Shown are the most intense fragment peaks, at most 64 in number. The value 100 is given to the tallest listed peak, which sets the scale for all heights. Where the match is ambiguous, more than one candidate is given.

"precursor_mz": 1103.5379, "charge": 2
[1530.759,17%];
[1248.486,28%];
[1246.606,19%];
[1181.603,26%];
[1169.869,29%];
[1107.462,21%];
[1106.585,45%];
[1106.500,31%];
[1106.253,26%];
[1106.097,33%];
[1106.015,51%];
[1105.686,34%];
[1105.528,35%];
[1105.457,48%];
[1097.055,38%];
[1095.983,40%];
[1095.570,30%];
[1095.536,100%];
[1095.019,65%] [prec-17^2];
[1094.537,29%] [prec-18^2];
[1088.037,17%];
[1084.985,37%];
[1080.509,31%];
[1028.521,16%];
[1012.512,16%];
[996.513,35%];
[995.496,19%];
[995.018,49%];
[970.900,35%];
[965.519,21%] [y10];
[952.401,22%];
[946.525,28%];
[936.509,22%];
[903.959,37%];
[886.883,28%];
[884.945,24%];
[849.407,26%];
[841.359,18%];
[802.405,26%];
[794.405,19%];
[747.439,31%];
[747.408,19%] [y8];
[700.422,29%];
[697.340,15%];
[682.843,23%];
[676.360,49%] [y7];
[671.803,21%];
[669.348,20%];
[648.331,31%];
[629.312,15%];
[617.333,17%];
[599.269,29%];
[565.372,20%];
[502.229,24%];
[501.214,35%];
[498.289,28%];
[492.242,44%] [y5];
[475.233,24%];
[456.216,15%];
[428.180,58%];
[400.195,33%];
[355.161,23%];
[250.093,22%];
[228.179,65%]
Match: ASDQVQNNGLVDAFAALSSGNK - toss-up

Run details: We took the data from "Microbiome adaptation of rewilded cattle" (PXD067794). The sample was sourced from Bos taurus. Conditions of this sample: material: feces; setting: rewilded free-ranging herd, forest and coastal foraging; extract: microbial cell protein, in-gel tryptic digest. Cleavage enzyme: trypsin. The measurements were made on timsTOF Pro.